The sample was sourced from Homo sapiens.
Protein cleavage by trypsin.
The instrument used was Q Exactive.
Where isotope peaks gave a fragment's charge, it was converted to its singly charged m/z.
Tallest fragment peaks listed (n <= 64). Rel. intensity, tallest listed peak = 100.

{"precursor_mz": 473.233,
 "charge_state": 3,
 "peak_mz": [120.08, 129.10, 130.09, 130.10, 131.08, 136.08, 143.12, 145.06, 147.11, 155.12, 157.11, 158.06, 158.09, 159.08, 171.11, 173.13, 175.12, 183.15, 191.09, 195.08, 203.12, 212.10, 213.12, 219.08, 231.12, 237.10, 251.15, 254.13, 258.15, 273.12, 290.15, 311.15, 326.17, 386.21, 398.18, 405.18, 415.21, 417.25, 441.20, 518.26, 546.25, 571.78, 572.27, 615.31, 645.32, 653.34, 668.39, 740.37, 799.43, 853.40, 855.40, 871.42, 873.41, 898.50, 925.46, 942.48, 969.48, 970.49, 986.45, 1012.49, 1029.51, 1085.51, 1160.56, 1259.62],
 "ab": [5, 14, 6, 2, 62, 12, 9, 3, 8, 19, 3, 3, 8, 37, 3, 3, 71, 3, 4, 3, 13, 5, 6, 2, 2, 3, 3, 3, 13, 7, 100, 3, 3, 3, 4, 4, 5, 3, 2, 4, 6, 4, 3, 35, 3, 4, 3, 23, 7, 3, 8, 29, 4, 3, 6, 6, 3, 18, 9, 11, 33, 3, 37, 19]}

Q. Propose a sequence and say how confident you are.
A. SAVMSGNRPLDDR
Conf.: firm

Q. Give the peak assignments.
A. 175.12 -> y1; 290.15 -> y2; 405.18 -> y3; 518.26 -> y4; 615.31 -> y5; 386.21 -> y6++; 942.48 -> y8; 1029.51 -> y9; 1160.56 -> y10; 1259.62 -> y11; 159.08 -> b2; 258.15 -> b3; 157.11 -> y1-H2O; 158.09 -> y1-NH3; 273.12 -> y2-NH3; 925.46 -> y8-NH3; 1012.49 -> y9-NH3; 571.78 -> y10-H2O++; 572.27 -> y10-NH3++; 131.08 -> a2; 143.12 -> internal-AV-CO; 145.06 -> internal-SG; 171.11 -> internal-AV; 191.09 -> internal-MS-CO; 203.12 -> internal-VM-CO; 219.08 -> internal-MS; 231.12 -> internal-VM; 326.17 -> internal-PLD; 415.21 -> internal-SGNR; 441.20 -> internal-PLDD

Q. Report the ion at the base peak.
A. m/z 290.15, ion y2, the last 2 residues (DR), charge 1+.

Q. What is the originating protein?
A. Uncharacterized protein C1orf198 (C1orf198, Q9H425), residues 13 to 25.

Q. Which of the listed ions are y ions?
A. y1, y2, y3, y4, y5, y6, y8, y9, y10 and y11.